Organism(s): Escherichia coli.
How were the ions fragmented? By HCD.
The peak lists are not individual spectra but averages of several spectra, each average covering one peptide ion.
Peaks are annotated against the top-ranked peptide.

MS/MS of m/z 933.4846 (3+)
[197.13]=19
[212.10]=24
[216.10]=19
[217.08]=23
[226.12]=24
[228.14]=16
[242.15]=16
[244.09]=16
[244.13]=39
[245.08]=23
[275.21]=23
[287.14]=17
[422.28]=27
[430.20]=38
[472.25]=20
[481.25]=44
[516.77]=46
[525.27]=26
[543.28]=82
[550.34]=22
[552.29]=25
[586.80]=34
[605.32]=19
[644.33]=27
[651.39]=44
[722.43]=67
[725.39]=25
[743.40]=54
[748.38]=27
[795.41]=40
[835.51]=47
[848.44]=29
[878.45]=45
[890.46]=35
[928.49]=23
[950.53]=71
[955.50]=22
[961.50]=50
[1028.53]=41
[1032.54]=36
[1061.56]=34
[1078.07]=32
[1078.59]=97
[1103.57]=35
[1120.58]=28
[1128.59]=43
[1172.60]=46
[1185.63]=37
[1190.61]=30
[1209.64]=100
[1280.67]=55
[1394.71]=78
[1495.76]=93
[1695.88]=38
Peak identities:
int(TN)	216.10
a2	217.08
int(QD)	244.09
b2	245.08
y2	275.21
int(TNA)	287.14
y3	422.28
b4	430.20
b9-18(2+)	472.25
b9(2+)	481.25
b10(2+)	516.77
b5-18	525.27
b5	543.28
y4	550.34
b11(2+)	552.29
b12-18(2+)	586.80
y10(2+)	605.32
b6	644.33
y5	651.39
y6	722.43
b7-18	725.39
b7	743.40
y13(2+)	748.38
b16(2+)	795.41
y7	835.51
y15(2+)	848.44
b8	890.46
y8	950.53
b9	961.50
y19(2+)	1028.53
b10	1032.54
y9-17	1061.56
y20(2+)	1078.07
y9	1078.59
b11	1103.57
y21(2+)	1128.59
b12-18	1172.60
b12	1190.61
y10	1209.64
y11	1280.67
y12	1394.71
y13	1495.76
y15	1695.88
Suggested sequence: DEGKITVFAAASLTNAMQDIATQFKK (confident)
PTMs: none; Theoretical neutral mass: 2797.4320 Da; Explained intensity: 86%; Taxon: Escherichia coli; Order taken from the database: D1-E2, G3-K4